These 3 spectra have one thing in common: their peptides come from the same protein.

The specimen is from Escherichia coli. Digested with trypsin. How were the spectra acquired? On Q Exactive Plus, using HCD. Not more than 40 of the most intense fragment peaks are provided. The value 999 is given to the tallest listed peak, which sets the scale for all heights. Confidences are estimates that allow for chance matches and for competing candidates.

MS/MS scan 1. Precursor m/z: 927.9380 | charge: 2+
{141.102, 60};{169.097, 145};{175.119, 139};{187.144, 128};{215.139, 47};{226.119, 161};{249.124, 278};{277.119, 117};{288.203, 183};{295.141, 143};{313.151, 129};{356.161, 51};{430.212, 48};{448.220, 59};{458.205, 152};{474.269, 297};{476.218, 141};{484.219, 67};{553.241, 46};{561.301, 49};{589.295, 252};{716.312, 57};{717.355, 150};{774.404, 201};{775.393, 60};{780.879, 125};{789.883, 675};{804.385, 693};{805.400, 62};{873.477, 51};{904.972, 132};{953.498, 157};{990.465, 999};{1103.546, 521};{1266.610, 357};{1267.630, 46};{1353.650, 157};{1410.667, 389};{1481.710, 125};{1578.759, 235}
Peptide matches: {"EFPAGSYLWSQDGEIR": "99%"}
Matched peaks:
- y(8), 990.47
- y(7), 804.39
- y(14)++, 789.88
- y(9), 1103.55
- y(12), 1410.67
- y(10), 1266.61
- y(4), 474.27
- a(2), 249.12
- y(5), 589.30
- y(14), 1578.76
- y(2), 288.20
- int(PAG), 226.12
- y(11), 1353.65
- y(6), 717.36
- int(PA), 169.10
- int(PAGSY), 476.22
- y(1), 175.12
- int(PAGS), 313.15
- y(14)-H2O++, 780.88
- y(13), 1481.71
- b(2), 277.12
- b(5)-H2O, 484.22
- int(PA-CO), 141.10
- b(3)-H2O, 356.16

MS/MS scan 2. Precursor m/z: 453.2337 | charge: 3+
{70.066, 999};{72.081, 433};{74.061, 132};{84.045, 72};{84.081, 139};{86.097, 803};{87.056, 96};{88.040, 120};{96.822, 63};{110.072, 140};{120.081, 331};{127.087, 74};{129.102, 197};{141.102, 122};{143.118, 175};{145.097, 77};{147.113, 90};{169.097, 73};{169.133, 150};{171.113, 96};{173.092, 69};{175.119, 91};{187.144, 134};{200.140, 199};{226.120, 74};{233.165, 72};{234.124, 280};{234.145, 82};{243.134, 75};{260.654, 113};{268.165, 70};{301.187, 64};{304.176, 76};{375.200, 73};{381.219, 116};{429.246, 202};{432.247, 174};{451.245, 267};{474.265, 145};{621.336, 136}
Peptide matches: {"FRFPYNTPTSK": "98%"}
Matched peaks:
- P immonium, 70.07
- F immonium, 120.08
- b(3), 451.25
- y(1)-H2O, 129.10
- y(4), 432.25
- K-NH3 immonium, 84.08
- y(1)++, 74.06
- N immonium, 87.06
- y(1), 147.11
- y(2), 234.15
- b(2), 304.18

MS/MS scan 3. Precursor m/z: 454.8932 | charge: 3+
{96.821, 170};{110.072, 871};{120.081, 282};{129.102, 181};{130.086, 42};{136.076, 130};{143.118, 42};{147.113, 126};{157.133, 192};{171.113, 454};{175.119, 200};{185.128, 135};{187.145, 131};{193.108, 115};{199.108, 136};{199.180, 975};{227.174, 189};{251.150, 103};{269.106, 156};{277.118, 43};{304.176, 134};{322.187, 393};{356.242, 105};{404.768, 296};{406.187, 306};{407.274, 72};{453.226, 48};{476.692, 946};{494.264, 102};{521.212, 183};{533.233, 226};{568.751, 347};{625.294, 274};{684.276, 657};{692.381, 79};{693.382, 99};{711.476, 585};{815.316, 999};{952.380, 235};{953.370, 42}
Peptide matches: {"LLALHMYDC(+57.02)AR": "99%"}
Matched peaks:
- y(6), 815.32
- a(2), 199.18
- y(7)++, 476.69
- H immonium, 110.07
- y(5), 684.28
- int(ALH), 322.19
- y(9)++, 568.75
- y(3), 406.19
- y(10)++, 625.29
- y(7), 952.38
- y(8)++, 533.23
- y(1), 175.12
- int(LA-CO), 157.13
- b(2), 227.17
- y(4), 521.21
- int(HM), 269.11
- int(LA), 185.13
- Y immonium, 136.08
- int(LH), 251.15
- int(ALHM), 453.23

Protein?
Asparagine synthetase B [glutamine-hydrolyzing] (asnB, P22106).

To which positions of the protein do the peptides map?
EFPAGSYLWSQDGEIR (174-189), LLALHMYDCAR (378-388), FRFPYNTPTSK (483-493).

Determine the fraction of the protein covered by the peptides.
covered=38; length=554 residues; coverage=7%